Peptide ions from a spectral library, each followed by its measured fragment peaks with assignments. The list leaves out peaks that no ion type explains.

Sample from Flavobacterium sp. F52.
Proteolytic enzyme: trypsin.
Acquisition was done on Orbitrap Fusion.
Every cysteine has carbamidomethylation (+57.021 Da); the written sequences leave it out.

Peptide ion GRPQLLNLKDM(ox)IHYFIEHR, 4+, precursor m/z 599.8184
276.665	20	b5++
381.719	15	b7-NH3++
439.239	18	b4
441.220	17	y3
511.613	29	b13+++
524.323	19	a5
552.325	50	b5
554.303	21	y4
565.967	34	b14+++
583.817	87	precursor-CH4SO++++
584.069	100	precursor-CH4SO++++ 13C
595.313	23	precursor-H2O++++
614.989	21	b15+++
615.326	31	b15+++ 13C
665.408	21	b6
688.819	19	y10++
701.367	64	y5
752.866	19	y11++
753.370	33	y11++ 13C
779.447	29	b7
809.415	17	y12++
864.435	27	y6
866.435	33	y13++
Certainty: secure